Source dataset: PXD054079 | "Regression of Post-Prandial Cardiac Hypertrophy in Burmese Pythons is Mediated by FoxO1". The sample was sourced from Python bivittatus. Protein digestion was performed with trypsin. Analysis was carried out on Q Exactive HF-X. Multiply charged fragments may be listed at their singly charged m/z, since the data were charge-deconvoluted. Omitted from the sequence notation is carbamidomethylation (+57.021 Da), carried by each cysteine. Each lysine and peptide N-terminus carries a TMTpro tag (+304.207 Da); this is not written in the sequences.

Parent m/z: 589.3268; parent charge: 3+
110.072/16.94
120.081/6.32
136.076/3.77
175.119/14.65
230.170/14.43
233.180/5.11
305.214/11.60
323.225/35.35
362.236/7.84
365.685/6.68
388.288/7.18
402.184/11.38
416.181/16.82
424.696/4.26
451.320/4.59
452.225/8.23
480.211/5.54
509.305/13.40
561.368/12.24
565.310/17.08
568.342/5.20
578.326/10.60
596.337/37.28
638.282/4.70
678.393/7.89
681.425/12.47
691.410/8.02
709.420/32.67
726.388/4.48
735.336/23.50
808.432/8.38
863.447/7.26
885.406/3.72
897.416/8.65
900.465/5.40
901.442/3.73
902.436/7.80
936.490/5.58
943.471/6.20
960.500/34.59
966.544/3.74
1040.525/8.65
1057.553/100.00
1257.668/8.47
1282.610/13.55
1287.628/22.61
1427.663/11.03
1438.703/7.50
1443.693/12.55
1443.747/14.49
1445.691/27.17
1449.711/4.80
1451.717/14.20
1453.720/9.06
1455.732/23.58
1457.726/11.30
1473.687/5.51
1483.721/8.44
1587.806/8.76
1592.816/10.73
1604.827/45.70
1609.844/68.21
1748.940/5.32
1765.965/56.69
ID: GFSILDPTRWNR
Confidence: 90%
Elemental formula: C74[13C]7H125N21[15N]2O21 | Monoisotopic mass: 1764.9596 Da | Cleavages seen: 5 of 11
Identified fragments:
120.081	imm(F)
175.119	y1+
305.214	cleaved tag
362.236	b1+
509.305	b2+
568.342	a3+
578.326	b3-H2O+
596.337	b3+
681.425	a4+
691.410	b4-H2O+
709.420	b4+
1040.525	y8-NH3+
1057.553	y8+
1257.668	y10+
1765.965	prec+